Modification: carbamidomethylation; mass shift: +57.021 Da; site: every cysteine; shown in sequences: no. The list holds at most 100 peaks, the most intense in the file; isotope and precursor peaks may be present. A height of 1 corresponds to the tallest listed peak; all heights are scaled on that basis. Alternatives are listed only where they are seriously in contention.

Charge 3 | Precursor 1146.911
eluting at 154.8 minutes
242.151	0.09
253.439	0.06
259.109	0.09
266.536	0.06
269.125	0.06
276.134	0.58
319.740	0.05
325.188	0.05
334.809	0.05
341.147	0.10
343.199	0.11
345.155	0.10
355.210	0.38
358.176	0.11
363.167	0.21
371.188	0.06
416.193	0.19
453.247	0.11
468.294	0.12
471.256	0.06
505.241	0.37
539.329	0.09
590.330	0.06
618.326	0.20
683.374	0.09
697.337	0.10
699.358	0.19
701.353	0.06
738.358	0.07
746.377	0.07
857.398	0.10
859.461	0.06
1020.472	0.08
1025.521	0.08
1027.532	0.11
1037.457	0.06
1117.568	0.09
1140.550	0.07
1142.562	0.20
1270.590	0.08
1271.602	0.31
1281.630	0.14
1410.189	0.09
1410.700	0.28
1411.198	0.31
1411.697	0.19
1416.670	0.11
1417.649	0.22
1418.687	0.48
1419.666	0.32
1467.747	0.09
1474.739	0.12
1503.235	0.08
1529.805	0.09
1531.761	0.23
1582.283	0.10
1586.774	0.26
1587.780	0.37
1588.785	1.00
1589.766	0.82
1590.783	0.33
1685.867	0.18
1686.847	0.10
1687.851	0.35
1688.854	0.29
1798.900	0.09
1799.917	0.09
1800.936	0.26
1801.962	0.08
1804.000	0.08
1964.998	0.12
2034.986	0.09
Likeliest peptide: FQSAAIGALQEASEAYLVGLFEDTNLCAIHAK selected as M+1 (highly likely)
PTMs: only the fixed ones | Calculated monoisotopic mass: 3436.6973 Da | Matched intensity: 58% | Cleavages seen: 19 of 31
Interpreted peaks:
mz,ion
355.210,y3
468.294,y4
539.329,y5
699.358,y6
1027.532,y9
1142.562,y10
1271.602,y11
1418.687,y12
1531.761,y13
1588.785,y14
1687.851,y15
1800.936,y16
1410.700,y26^2+
276.134,b2
363.167,b3
505.241,b5
618.326,b6
746.377,b8
859.461,b9
1474.739,b15
1281.630,y23-NH3^2+
259.109,b2-NH3
345.155,b3-H2O
416.193,b4-H2O
590.330,a6
242.151,int. LQ
343.199,int. SAAI
358.176,int. QSAA
1411.198,y26^2+ M+1
1411.697,y26^2+ M+2
1688.854,y15 M+1

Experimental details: The sample was obtained from Mus musculus. Sample conditions: strain: A20; tumor type: B cell lymphoma; extract: membrane-enriched fraction. Cleaved with trypsin. The spectra come from Q Exactive, and fragmentation was by HCD.